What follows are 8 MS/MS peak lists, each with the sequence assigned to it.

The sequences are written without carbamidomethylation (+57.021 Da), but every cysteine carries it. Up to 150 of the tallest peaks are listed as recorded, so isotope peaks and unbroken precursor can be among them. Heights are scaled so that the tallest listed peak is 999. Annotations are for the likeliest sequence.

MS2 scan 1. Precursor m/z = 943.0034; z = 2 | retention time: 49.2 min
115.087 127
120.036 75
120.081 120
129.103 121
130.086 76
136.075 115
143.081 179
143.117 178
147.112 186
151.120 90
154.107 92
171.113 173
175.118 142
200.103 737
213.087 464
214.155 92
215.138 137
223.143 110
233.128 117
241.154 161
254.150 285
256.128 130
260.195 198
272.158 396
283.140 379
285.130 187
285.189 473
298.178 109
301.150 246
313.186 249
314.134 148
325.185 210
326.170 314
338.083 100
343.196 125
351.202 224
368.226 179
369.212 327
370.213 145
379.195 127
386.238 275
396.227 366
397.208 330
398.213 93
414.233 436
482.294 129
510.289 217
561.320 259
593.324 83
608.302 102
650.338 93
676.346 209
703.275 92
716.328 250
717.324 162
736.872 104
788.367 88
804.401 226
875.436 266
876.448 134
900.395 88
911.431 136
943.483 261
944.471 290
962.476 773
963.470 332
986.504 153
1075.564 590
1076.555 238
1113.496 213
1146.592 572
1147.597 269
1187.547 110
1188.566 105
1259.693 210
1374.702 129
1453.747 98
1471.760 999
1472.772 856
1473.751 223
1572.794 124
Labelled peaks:
- 1471.760: y14
- 1472.772: y14 M+1
- 962.476: y9
- 200.103: b3
- 1075.564: y10
- 1146.592: y11
- 285.189: a4
- 213.087: internal-PD
- 414.233: b5
- 272.158: internal-GLT
- 396.227: b5-H2O
- 397.208: internal-PDIA
- 369.212: internal-GLTP
- 326.170: internal-PDI
- 254.150: internal-GLT-H2O
- 386.238: a5
- 1147.597: y11 M+1
- 875.436: y8
- 561.320: y5
- 313.186: b4
- 804.401: y7
- 510.289: internal-PDIAL
- 1259.693: y12
- 676.346: y6
- 260.195: y2
- 147.112: y1
- 143.081: b2
- 143.117: internal-GL-CO
- 171.113: internal-GL
- 314.134: internal-TPD
- 370.213: internal-GLTP M+1
- 215.138: internal-LT
- 1374.702: y13
- 115.087: a2
- 343.196: internal-AGLT
- 1572.794: y15
- 129.103: y1-H2O
- 608.302: b7-H2O
- 1453.747: y14-H2O
- 398.213: internal-PDIA M+1
- 130.086: y1-NH3
Shortlist: {"AAGLTPDIALSAQDSDVIK": "almost certain, 99%"}
Monoisotopic mass: 1883.9840 Da; Precursor neutral mass: 1883.992 Da; Residues the ladder does not order: S15-V17

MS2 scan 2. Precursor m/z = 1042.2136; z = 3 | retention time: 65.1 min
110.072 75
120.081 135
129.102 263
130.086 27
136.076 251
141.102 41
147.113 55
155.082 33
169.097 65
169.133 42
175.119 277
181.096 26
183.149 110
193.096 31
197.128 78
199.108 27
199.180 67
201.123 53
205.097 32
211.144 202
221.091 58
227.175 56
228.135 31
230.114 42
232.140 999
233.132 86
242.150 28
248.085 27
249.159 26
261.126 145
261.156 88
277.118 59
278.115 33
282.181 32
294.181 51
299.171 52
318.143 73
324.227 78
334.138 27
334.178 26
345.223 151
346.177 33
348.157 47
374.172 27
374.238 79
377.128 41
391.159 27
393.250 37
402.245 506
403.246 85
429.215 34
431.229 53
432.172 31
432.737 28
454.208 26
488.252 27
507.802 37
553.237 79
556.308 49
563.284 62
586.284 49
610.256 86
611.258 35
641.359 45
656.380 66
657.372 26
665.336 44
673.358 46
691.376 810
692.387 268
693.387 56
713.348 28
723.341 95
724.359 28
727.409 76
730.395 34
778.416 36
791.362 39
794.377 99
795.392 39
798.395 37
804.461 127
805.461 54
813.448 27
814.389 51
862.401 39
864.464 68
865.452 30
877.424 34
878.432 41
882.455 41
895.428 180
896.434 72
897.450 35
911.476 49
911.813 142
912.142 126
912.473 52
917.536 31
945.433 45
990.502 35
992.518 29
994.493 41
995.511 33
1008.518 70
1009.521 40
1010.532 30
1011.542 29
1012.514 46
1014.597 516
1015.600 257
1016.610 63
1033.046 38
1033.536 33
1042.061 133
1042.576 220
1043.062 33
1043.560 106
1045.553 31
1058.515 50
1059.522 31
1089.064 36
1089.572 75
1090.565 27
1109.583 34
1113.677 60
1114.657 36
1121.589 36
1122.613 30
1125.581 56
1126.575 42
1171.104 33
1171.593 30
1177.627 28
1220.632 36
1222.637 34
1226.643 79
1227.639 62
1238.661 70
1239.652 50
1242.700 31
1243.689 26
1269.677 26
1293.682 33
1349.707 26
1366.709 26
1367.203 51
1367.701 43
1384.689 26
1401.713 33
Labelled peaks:
- 691.376: y7
- 1014.597: y10
- 129.102: y1-H2O
- 1015.600: y10 M+1
- 136.076: Y immonium
- 120.081: F immonium
- 804.461: y8
- 261.156: y3
- 374.238: y4
- 324.227: internal-PLL
- 318.143: internal-PGY
- 1238.661: b12
- 1016.610: y10 M+2
- 563.284: b11++
- 1113.677: y11
- 1125.581: b11
- 147.113: y1
- 805.461: y8 M+1
- 431.229: internal-LPGY
- 201.123: a2
- 1367.203: b26-H2O++
- 814.389: b8
- 1012.514: b10
- 1367.701: b26-H2O++ M+1
- 1126.575: b11 M+1
- 994.493: b10-H2O
- 507.802: y10++
- 1220.632: b12-H2O
- 1401.713: b13
- 278.115: internal-GYG
- 228.135: internal-LGG
- 917.536: y9
- 1242.700: y12
- 713.348: b7
- 391.159: internal-GGFE
- 130.086: y1-NH3
- 488.252: internal-PGYLG
- 334.138: internal-GFE
- 1269.677: y25-H2O++
- 334.178: internal-LYG
- 1384.689: y27++
Shortlist: {"DLKPDGSTPTLLYGYGGFEVPLLPGYLGGK": "highly likely, 90%"}
Monoisotopic mass: 3123.6169 Da; Precursor neutral mass: 3123.619 Da; Residues the ladder does not order: D1-K3, P4-S7, P9-T10, G14-F18, P24-Y26

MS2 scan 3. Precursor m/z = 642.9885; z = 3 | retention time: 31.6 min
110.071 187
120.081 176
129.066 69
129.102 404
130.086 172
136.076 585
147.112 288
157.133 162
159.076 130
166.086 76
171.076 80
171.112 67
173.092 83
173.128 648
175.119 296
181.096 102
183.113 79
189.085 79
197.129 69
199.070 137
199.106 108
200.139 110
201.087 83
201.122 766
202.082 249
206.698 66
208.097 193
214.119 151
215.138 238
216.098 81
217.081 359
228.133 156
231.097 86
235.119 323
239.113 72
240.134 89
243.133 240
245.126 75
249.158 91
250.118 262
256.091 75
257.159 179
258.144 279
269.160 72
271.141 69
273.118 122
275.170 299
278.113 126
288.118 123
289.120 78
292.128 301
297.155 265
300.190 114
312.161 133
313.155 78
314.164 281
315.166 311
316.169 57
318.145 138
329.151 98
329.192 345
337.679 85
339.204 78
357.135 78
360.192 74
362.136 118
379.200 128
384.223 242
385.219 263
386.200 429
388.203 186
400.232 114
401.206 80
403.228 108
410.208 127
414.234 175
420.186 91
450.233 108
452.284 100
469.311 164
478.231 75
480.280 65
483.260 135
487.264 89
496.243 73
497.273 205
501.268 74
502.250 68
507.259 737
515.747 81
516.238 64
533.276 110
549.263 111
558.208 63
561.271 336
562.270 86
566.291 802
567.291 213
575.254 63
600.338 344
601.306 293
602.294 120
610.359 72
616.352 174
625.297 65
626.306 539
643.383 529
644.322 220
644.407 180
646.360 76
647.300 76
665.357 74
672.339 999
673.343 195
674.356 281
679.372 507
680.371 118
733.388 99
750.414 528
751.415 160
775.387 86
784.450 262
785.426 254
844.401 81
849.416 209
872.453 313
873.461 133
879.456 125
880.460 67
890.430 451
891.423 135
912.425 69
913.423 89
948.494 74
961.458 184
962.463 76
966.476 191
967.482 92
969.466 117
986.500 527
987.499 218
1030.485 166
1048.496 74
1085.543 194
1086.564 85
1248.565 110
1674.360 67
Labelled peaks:
- 566.291: y4
- 136.076: Y immonium
- 750.414: y6
- 679.372: y5
- 890.430: b8
- 386.200: y3-NH3
- 129.102: y1-H2O
- 561.271: b5
- 315.166: b3
- 275.170: y2
- 147.112: y1
- 674.356: b6
- 258.144: y2-NH3
- 297.155: b3-H2O
- 385.219: y3-H2O
- 567.291: y4 M+1
- 497.273: b5-CH4SO
- 966.476: y8
- 388.203: b7++
- 961.458: b9
- 257.159: y2-H2O
- 414.234: b4
- 130.086: y1-NH3
- 1030.485: b10-H2O
- 751.415: y6 M+1
- 379.200: b7-H2O++
- 879.456: y7
- 288.118: internal-TDA
- 680.371: y5 M+1
- 362.136: internal-DVM(+15.99)
- 549.263: y4-NH3
- 1248.565: b12
- 200.139: b2
- 533.276: a5
- 199.106: b4-NH3++
- 403.228: y3
- 733.388: y6-NH3
- 967.482: y8 M+1
- 420.186: internal-YQQ
- 562.270: b5 M+1
- 337.679: b6++
- 515.747: b10-H2O++
- 183.113: b2-NH3
- 962.463: b9 M+1
- 646.360: a6
- 360.192: internal-VM(+15.99)I
- 1048.496: b10
- 880.460: y7 M+1
- 516.238: b10-NH3++
- 316.169: b3 M+1
Shortlist: {"KADVM(+15.99)ITDASEALYQQK": "almost certain, 99%"}
Monoisotopic mass: 1925.9404 Da; Precursor neutral mass: 1925.944 Da; Residues the ladder does not order: K1-A2

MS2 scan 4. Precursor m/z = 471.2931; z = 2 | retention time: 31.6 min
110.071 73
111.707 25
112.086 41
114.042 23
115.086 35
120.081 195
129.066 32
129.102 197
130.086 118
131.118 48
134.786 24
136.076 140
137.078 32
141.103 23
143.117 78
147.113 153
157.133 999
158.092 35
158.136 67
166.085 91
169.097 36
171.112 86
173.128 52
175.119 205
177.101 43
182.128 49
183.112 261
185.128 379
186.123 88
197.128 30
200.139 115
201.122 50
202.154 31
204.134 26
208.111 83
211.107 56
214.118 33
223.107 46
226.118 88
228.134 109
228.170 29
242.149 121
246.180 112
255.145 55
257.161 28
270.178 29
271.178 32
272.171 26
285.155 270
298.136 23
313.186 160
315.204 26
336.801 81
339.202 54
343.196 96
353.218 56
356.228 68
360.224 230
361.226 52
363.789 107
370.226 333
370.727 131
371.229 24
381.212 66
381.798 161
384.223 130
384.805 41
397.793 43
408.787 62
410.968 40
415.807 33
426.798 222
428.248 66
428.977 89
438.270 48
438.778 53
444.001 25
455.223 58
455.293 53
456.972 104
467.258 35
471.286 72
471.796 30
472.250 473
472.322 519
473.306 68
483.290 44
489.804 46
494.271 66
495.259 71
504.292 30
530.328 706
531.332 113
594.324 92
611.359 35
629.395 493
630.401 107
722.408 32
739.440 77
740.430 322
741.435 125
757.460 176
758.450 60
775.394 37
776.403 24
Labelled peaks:
- 157.133: a2
- 530.328: y5
- 629.395: y6
- 185.128: b2
- 740.430: y7-NH3
- 285.155: internal-QVG
- 360.224: y3
- 129.102: y1-H2O
- 757.460: y7
- 313.186: b3
- 147.113: y1
- 384.223: internal-VGLN
- 741.435: y7-NH3 M+1
- 242.149: internal-LQ
- 130.086: y1-NH3
- 200.139: internal-QV-CO
- 531.332: y5 M+1
- 246.180: y2
- 228.134: internal-QV
- 630.401: y6 M+1
- 343.196: y3-NH3
- 186.123: internal-NV-CO
- 171.112: internal-GL
- 143.117: internal-GL-CO
- 473.306: y4
- 158.136: a2 M+1
- 455.293: y4-H2O
- 361.226: y3 M+1
- 214.118: internal-NV
- 228.170: y2-H2O
- 315.204: y6++
Shortlist: {"ALQVGLNVK": "almost certain, 99%"}
Monoisotopic mass: 940.5706 Da; Precursor neutral mass: 940.572 Da; Residues the ladder does not order: A1-L2

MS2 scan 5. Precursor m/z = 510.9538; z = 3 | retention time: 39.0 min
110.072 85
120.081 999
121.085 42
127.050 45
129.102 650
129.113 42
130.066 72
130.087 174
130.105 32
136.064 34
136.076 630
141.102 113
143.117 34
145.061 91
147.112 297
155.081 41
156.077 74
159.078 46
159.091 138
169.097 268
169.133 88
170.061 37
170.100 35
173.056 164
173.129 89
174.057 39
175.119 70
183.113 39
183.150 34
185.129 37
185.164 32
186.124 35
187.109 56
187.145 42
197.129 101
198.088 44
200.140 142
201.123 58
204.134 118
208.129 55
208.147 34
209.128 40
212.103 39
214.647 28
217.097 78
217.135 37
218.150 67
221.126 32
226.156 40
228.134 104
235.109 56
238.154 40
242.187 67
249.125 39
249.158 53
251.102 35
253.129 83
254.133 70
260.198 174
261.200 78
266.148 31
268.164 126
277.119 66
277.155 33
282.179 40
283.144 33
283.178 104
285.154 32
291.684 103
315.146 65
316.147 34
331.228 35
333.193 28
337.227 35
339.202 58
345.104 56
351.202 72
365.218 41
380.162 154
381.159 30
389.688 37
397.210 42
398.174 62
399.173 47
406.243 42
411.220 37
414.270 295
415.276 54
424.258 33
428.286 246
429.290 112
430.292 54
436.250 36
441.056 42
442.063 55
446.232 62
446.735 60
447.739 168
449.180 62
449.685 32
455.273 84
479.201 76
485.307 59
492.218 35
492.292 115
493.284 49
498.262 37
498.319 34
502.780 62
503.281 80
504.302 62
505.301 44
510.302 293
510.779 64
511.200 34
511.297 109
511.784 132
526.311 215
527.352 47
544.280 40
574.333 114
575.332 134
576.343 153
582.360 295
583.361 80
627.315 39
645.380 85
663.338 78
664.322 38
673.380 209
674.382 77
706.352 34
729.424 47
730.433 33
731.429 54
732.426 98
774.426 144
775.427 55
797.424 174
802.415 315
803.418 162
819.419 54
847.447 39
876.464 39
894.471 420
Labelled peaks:
- 120.081: b2-NH3++
- 129.102: y1-H2O
- 802.415: b7
- 147.112: y1
- 414.270: y4
- 582.360: y6
- 526.311: b5
- 673.380: b6
- 130.087: y1-NH3
- 803.418: b7 M+1
- 774.426: a7
- 200.140: y2-H2O
- 268.164: internal-APV
- 291.684: y6++
- 645.380: a6
- 455.273: b4
- 503.281: y9++
- 583.361: y6 M+1
- 674.382: b6 M+1
- 218.150: y2
- 485.307: y5
- 339.202: internal-APVA
- 201.123: y2-NH3
- 775.427: a7 M+1
- 415.276: y4 M+1
- 729.424: y7
- 129.113: a1
- 365.218: y7++
- 730.433: y7 M+1
- 266.148: internal-PAP
Shortlist: {"RVQAAFEFPAPVAK": "almost certain, 99%"}
Monoisotopic mass: 1529.8354 Da; Precursor neutral mass: 1529.840 Da; Residues the ladder does not order: R1-A4, P11-V12

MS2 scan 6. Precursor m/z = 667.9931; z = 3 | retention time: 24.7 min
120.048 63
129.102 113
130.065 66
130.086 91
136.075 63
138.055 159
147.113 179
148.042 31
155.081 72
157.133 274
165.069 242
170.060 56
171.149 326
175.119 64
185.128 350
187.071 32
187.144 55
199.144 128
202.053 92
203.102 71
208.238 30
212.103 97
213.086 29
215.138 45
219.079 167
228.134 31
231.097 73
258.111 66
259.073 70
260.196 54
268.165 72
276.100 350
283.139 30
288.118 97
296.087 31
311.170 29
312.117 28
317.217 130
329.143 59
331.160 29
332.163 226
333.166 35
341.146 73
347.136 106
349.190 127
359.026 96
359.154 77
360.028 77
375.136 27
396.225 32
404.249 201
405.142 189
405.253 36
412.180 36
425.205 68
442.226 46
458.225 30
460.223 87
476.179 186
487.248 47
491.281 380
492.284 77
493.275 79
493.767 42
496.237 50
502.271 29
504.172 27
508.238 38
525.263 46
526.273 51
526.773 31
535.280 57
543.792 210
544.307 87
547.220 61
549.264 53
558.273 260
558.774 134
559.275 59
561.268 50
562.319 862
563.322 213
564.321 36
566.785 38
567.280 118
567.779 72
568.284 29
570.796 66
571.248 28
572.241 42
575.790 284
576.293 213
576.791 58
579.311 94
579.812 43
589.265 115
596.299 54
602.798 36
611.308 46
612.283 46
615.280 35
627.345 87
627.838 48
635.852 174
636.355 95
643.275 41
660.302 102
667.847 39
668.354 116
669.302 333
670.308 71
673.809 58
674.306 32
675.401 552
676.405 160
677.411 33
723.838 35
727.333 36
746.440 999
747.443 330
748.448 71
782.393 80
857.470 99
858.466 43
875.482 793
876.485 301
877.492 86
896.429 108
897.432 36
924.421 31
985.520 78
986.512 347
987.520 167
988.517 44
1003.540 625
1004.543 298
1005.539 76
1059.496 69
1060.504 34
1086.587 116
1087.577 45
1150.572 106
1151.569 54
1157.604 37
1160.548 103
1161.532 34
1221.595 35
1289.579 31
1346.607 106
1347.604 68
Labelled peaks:
- 171.149: a2
- 199.144: b2
- 896.429: y8
- 1346.607: y12
- 1160.548: y10
- 782.393: y7
- 1059.496: y9
- 1347.604: y12 M+1
- 175.119: y1
- 136.075: Y immonium
- 673.809: y12++
- 612.283: y5
- 897.432: y8 M+1
- 1060.504: y9 M+1
- 674.306: y12++ M+1
- 1289.579: y11
Shortlist: {"VVTEGAVGETYNIGGHNER": "highly likely, 90%"}
Monoisotopic mass: 2000.9552 Da; Precursor neutral mass: 2000.957 Da; Residues the ladder does not order: T3-V7, I13-G14, G15-E18

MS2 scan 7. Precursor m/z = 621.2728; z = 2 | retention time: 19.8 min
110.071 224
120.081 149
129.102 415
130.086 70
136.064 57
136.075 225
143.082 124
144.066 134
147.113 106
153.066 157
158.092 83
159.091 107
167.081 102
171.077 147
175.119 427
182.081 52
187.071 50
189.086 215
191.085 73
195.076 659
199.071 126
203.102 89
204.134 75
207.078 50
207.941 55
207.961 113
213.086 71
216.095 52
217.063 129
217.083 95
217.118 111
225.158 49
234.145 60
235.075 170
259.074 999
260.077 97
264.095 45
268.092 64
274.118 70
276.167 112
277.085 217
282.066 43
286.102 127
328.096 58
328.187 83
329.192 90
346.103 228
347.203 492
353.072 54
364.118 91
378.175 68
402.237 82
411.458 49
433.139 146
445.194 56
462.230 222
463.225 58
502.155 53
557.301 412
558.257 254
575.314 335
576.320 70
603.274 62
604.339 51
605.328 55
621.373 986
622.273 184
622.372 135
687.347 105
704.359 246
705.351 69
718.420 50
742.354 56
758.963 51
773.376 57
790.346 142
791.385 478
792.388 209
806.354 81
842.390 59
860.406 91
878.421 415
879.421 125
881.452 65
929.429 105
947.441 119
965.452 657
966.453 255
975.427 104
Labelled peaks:
- 259.074: b2-H2O
- 965.452: y9
- 347.203: y3
- 791.385: y7
- 175.119: y1
- 878.421: y8
- 557.301: y5-H2O
- 575.314: y5
- 966.453: y9 M+1
- 704.359: y6
- 346.103: b3-H2O
- 462.230: y4
- 277.085: b2
- 189.086: internal-SE-CO
- 792.388: y7 M+1
- 235.075: internal-M(+15.99)S
- 433.139: b4-H2O
- 217.063: internal-M(+15.99)S-H2O
- 199.071: internal-SE-H2O
- 879.421: y8 M+1
- 947.441: y9-H2O
- 276.167: y2
- 260.077: b2-H2O M+1
- 217.083: internal-SE
- 364.118: b3
- 860.406: y8-H2O
- 329.192: y3-H2O
- 158.092: y1-NH3
- 213.086: b2-CH4SO
- 576.320: y5 M+1
- 773.376: y7-H2O
- 445.194: internal-SELD
- 187.071: internal-DA
- 207.078: internal-M(+15.99)S-CO
Shortlist: {"(+42.01)-SM(+15.99)SSSELDATR": "almost certain, 99%"}
Monoisotopic mass: 1240.5241 Da; Precursor neutral mass: 1240.531 Da; Residues the ladder does not order: S1-M2

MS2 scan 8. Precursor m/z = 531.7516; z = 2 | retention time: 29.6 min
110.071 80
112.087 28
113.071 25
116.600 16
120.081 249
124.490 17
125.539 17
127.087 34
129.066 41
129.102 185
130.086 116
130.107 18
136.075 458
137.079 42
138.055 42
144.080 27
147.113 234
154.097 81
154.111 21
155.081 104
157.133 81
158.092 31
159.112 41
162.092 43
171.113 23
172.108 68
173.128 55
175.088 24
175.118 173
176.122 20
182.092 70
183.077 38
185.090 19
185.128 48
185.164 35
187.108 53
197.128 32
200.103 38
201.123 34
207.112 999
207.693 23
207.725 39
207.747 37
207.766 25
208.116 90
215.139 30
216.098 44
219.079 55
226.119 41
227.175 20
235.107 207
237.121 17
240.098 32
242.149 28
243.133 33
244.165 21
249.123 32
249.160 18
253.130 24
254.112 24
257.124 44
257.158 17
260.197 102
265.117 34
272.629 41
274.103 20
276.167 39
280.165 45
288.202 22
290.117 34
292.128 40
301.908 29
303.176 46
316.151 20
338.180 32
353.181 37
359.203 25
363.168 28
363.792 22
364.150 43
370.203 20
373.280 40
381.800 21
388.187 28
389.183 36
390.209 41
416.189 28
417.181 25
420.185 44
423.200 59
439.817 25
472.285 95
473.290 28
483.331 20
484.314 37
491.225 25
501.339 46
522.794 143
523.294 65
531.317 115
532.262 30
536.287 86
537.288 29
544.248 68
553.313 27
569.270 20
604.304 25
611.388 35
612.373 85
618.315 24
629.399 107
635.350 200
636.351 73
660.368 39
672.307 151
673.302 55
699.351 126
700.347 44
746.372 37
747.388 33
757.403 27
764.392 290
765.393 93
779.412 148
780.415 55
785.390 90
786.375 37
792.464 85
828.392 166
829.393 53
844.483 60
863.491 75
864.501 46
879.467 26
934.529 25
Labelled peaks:
- 207.112: a2
- 136.075: Y immonium
- 764.392: y6-CH4SO
- 120.081: F immonium
- 235.107: b2
- 635.350: y5-CH4SO
- 175.118: y1
- 828.392: y6
- 699.351: y5
- 472.285: y4-CH4SO
- 765.393: y6-CH4SO M+1
- 536.287: y4
- 636.351: y5-CH4SO M+1
- 423.200: y3
- 829.393: y6 M+1
- 364.150: b3
- 137.079: Y immonium M+1
- 276.167: y2
- 158.092: y1-NH3
- 537.288: y4 M+1
- 112.087: R-NH3 immonium
- 473.290: y4-CH4SO M+1
- 359.203: y3-CH4SO
- 176.122: y1 M+1
Shortlist: {"SFEYLM(+15.99)TR": "almost certain, 99%"}
Monoisotopic mass: 1061.4852 Da; Precursor neutral mass: 1061.489 Da; Residues the ladder does not order: S1-F2

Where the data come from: The protease here was trypsin. Spectra from Q Exactive, fragmentation method HCD.